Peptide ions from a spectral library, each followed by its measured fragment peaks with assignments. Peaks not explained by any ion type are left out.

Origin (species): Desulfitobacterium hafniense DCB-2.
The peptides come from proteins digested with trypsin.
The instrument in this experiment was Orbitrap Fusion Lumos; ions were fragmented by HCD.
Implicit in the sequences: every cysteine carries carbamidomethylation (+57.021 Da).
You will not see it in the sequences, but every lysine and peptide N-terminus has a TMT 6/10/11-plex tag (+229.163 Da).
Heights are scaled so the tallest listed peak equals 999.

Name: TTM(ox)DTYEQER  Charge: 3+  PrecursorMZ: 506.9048
mass=101.071 | intensity=54 | label=imm. Q
mass=102.055 | intensity=89 | label=imm. E
mass=112.087 | intensity=47 | label=imm. R-NH3
mass=136.076 | intensity=918 | label=imm. Y
mass=158.093 | intensity=168 | label=y1-NH3+
mass=175.120 | intensity=546 | label=y1+
mass=189.088 | intensity=90 | label=internal DT-CO
mass=199.072 | intensity=90 | label=internal DT-H2O
mass=217.083 | intensity=76 | label=internal DT
mass=230.171 | intensity=195 | label=cleaved tag
mass=237.124 | intensity=113 | label=internal TY-CO
mass=240.099 | intensity=154 | label=internal EQ-H2O
mass=258.109 | intensity=92 | label=internal EQ
mass=265.119 | intensity=109 | label=internal TY
mass=287.136 | intensity=119 | label=y2-NH3+
mass=293.114 | intensity=64 | label=internal YE
mass=303.224 | intensity=54 | label=a1+
mass=304.163 | intensity=175 | label=y2+
mass=331.219 | intensity=279 | label=b1+
mass=404.272 | intensity=103 | label=a2+
mass=414.211 | intensity=76 | label=y3-H2O+
mass=414.257 | intensity=455 | label=b2-H2O+
mass=415.195 | intensity=167 | label=y3-NH3+
mass=432.221 | intensity=545 | label=y3+
mass=432.267 | intensity=701 | label=b2+
mass=515.305 | intensity=142 | label=b3-CH4SO+
mass=543.254 | intensity=309 | label=y4-H2O+
mass=561.264 | intensity=912 | label=y4+
mass=561.290 | intensity=37 | label=b3-H2O+
mass=579.303 | intensity=257 | label=b3+
mass=630.332 | intensity=494 | label=b4-CH4SO+
mass=694.330 | intensity=398 | label=b4+
mass=707.300 | intensity=38 | label=y5-NH3+
mass=724.328 | intensity=999 | label=y5+
mass=731.380 | intensity=82 | label=b5-CH4SO+
mass=777.366 | intensity=91 | label=b5-H2O+
mass=795.379 | intensity=108 | label=b5+
mass=825.374 | intensity=154 | label=y6+
mass=922.390 | intensity=68 | label=y7-H2O+
mass=940.403 | intensity=103 | label=y7+
Probability: 0.99

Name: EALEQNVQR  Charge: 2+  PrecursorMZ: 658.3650
mass=101.071 | intensity=136 | label=imm. Q
mass=102.055 | intensity=65 | label=imm. E
mass=112.087 | intensity=66 | label=imm. R-NH3
mass=157.109 | intensity=30 | label=y1-H2O+
mass=157.134 | intensity=52 | label=internal AL-CO
mass=158.093 | intensity=147 | label=y1-NH3+
mass=175.120 | intensity=791 | label=y1+
mass=185.129 | intensity=42 | label=internal AL
mass=186.124 | intensity=60 | label=internal NV-CO
mass=214.119 | intensity=41 | label=internal NV
mass=228.135 | intensity=59 | label=internal VQ
mass=230.171 | intensity=693 | label=cleaved tag
mass=240.099 | intensity=149 | label=internal EQ-H2O
mass=243.110 | intensity=104 | label=internal QN
mass=243.135 | intensity=52 | label=internal LE
mass=258.109 | intensity=96 | label=internal EQ
mass=286.152 | intensity=286 | label=y2-NH3+
mass=303.179 | intensity=157 | label=y2+
mass=314.172 | intensity=53 | label=internal ALE
mass=331.219 | intensity=374 | label=a1+
mass=342.178 | intensity=86 | label=internal QNV
mass=354.142 | intensity=71 | label=internal EQN-H2O
mass=359.214 | intensity=621 | label=b1+
mass=371.194 | intensity=31 | label=internal LEQ
mass=372.153 | intensity=58 | label=internal EQN
mass=385.221 | intensity=66 | label=y3-NH3+
mass=402.256 | intensity=124 | label=a2+
mass=430.252 | intensity=710 | label=b2+
mass=499.264 | intensity=146 | label=y4-NH3+
mass=515.341 | intensity=162 | label=a3+
mass=516.291 | intensity=120 | label=y4+
mass=543.336 | intensity=916 | label=b3+
mass=627.322 | intensity=77 | label=y5-NH3+
mass=644.349 | intensity=457 | label=y5+
mass=644.385 | intensity=140 | label=a4+
mass=649.359 | intensity=92 | label=parent-H2O++
mass=649.852 | intensity=138 | label=parent-NH3++
mass=672.379 | intensity=999 | label=b4+
mass=772.443 | intensity=122 | label=a5+
mass=773.392 | intensity=198 | label=y6+
mass=782.427 | intensity=37 | label=b5-H2O+
mass=800.438 | intensity=683 | label=b5+
mass=869.457 | intensity=87 | label=y7-NH3+
mass=886.480 | intensity=459 | label=y7+
mass=896.467 | intensity=53 | label=b6-H2O+
mass=897.453 | intensity=117 | label=b6-NH3+
mass=914.481 | intensity=940 | label=b6+
mass=940.484 | intensity=33 | label=y8-NH3+
mass=957.513 | intensity=853 | label=y8+
mass=985.553 | intensity=93 | label=a7+
mass=996.525 | intensity=34 | label=b7-NH3+
mass=1013.549 | intensity=293 | label=b7+
Probability: 0.99

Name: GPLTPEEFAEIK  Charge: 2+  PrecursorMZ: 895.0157
mass=120.081 | intensity=76 | label=imm. F
mass=181.098 | intensity=25 | label=internal TP-H2O
mass=183.150 | intensity=88 | label=internal PL-CO
mass=199.108 | intensity=33 | label=internal TP
mass=211.145 | intensity=65 | label=internal PL
mass=227.103 | intensity=137 | label=internal PE
mass=230.171 | intensity=999 | label=cleaved tag
mass=259.094 | intensity=25 | label=internal EE
mass=259.198 | intensity=117 | label=a1+
mass=287.193 | intensity=338 | label=b1+
mass=328.152 | intensity=52 | label=internal TPE
mass=348.157 | intensity=26 | label=internal EFA
mass=356.146 | intensity=226 | label=internal PEE
mass=376.277 | intensity=556 | label=y1+
mass=384.246 | intensity=111 | label=b2+
mass=469.336 | intensity=502 | label=a3+
mass=477.198 | intensity=27 | label=internal EEFA
mass=489.362 | intensity=402 | label=y2+
mass=497.330 | intensity=548 | label=b3+
mass=503.216 | intensity=84 | label=internal PEEF
mass=538.290 | intensity=34 | label=internal PLTPE
mass=570.384 | intensity=318 | label=a4+
mass=574.253 | intensity=62 | label=internal PEEFA
mass=580.368 | intensity=139 | label=b4-H2O+
mass=598.379 | intensity=629 | label=b4+
mass=618.405 | intensity=226 | label=y3+
mass=689.441 | intensity=225 | label=y4+
mass=703.295 | intensity=96 | label=internal PEEFAE
mass=796.478 | intensity=62 | label=a6+
mass=824.475 | intensity=177 | label=b6+
mass=836.511 | intensity=190 | label=y5+
mass=886.007 | intensity=53 | label=parent-H2O++
mass=925.524 | intensity=73 | label=a7+
mass=953.517 | intensity=318 | label=b7+
mass=965.553 | intensity=112 | label=y6+
mass=1072.587 | intensity=71 | label=a8+
mass=1076.588 | intensity=47 | label=y7-H2O+
mass=1094.598 | intensity=69 | label=y7+
mass=1100.586 | intensity=126 | label=b8+
mass=1171.625 | intensity=105 | label=b9+
mass=1173.639 | intensity=45 | label=y8-H2O+
mass=1191.650 | intensity=758 | label=y8+
mass=1272.675 | intensity=55 | label=a10+
mass=1274.686 | intensity=40 | label=y9-H2O+
mass=1292.697 | intensity=122 | label=y9+
mass=1300.665 | intensity=276 | label=b10+
mass=1413.750 | intensity=59 | label=b11+
mass=1502.828 | intensity=55 | label=y11+
Probability: 0.99

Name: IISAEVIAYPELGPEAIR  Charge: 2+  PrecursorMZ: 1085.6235
mass=136.076 | intensity=55 | label=imm. Y
mass=155.082 | intensity=18 | label=internal GP
mass=157.134 | intensity=22 | label=internal IA-CO
mass=158.093 | intensity=45 | label=y1-NH3+
mass=175.119 | intensity=270 | label=y1+
mass=185.129 | intensity=24 | label=internal IA
mass=199.108 | intensity=52 | label=internal PE-CO
mass=201.087 | intensity=34 | label=internal AE
mass=227.103 | intensity=162 | label=internal PE
mass=230.171 | intensity=999 | label=cleaved tag
mass=271.177 | intensity=40 | label=y2-NH3+
mass=284.125 | intensity=50 | label=internal GPE
mass=288.120 | intensity=57 | label=internal SAE
mass=288.203 | intensity=28 | label=y2+
mass=298.140 | intensity=98 | label=internal PEA
mass=300.156 | intensity=28 | label=internal AEV
mass=315.260 | intensity=496 | label=a1+
mass=340.188 | intensity=70 | label=internal PEL
mass=342.215 | intensity=37 | label=y3-NH3+
mass=343.255 | intensity=661 | label=b1+
mass=348.193 | intensity=17 | label=internal IAY
mass=355.162 | intensity=95 | label=internal GPEA
mass=359.241 | intensity=190 | label=y3+
mass=387.188 | intensity=69 | label=internal SAEV
mass=390.167 | intensity=28 | label=internal YPE
mass=397.209 | intensity=41 | label=internal PELG
mass=401.204 | intensity=22 | label=internal ISAE
mass=411.225 | intensity=41 | label=internal PEAI
mass=428.345 | intensity=77 | label=a2+
mass=456.340 | intensity=341 | label=b2+
mass=515.378 | intensity=31 | label=a3+
mass=525.362 | intensity=54 | label=b3-H2O+
mass=543.373 | intensity=317 | label=b3+
mass=568.310 | intensity=59 | label=y5-NH3+
mass=585.337 | intensity=76 | label=y5+
mass=586.415 | intensity=69 | label=a4+
mass=596.399 | intensity=68 | label=b4-H2O+
mass=614.410 | intensity=174 | label=b4+
mass=623.306 | intensity=29 | label=internal PELGPE
mass=625.332 | intensity=87 | label=y6-NH3+
mass=642.359 | intensity=108 | label=y6+
mass=715.457 | intensity=120 | label=a5+
mass=738.419 | intensity=37 | label=y7-NH3+
mass=743.453 | intensity=730 | label=b5+
mass=755.443 | intensity=317 | label=y7+
mass=814.525 | intensity=60 | label=a6+
mass=842.521 | intensity=494 | label=b6+
mass=884.486 | intensity=19 | label=y8+
mass=927.610 | intensity=20 | label=a7+
mass=955.605 | intensity=273 | label=b7+
mass=964.513 | intensity=107 | label=y9-NH3+
mass=981.539 | intensity=396 | label=y9+
mass=1026.643 | intensity=254 | label=b8+
mass=1127.577 | intensity=33 | label=y10-NH3+
mass=1144.602 | intensity=227 | label=y10+
mass=1161.711 | intensity=27 | label=a9+
mass=1189.707 | intensity=73 | label=b9+
mass=1215.640 | intensity=344 | label=y11+
mass=1328.723 | intensity=262 | label=y12+
mass=1427.791 | intensity=230 | label=y13+
mass=1556.834 | intensity=108 | label=y14+
mass=1627.870 | intensity=77 | label=y15+
mass=1714.904 | intensity=190 | label=y16+
mass=1827.989 | intensity=129 | label=y17+
Probability: 0.99